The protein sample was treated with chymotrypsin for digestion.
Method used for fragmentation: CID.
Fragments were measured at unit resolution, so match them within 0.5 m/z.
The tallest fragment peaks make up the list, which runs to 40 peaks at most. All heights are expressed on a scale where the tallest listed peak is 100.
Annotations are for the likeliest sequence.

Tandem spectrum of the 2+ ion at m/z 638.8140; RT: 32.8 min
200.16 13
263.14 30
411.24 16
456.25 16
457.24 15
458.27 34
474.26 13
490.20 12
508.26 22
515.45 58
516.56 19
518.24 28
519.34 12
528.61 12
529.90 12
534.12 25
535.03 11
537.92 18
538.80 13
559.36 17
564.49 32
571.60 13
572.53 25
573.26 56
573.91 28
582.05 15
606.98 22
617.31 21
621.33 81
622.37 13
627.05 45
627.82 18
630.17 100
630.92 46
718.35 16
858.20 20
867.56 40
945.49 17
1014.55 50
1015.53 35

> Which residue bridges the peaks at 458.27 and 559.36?
Delta = 101.09; match: threonine (T) (residue mass 101.05).

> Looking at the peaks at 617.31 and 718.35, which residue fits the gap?
Peak-to-peak difference 101.04; matches threonine (T), residue mass 101.05.

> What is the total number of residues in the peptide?
Residue count: 11.

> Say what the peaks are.
prec-H2O^2 630.17
b9 1014.55
b9 iso1 1015.53
b4 458.27
y2 263.14
y4 518.24
y5 617.31
b5 559.36
y6 718.35
y4 iso1 519.34

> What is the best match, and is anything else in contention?
#1 VDENTTVRVPM[Oxidation]: 95%

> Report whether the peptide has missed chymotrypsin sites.
No site was missed.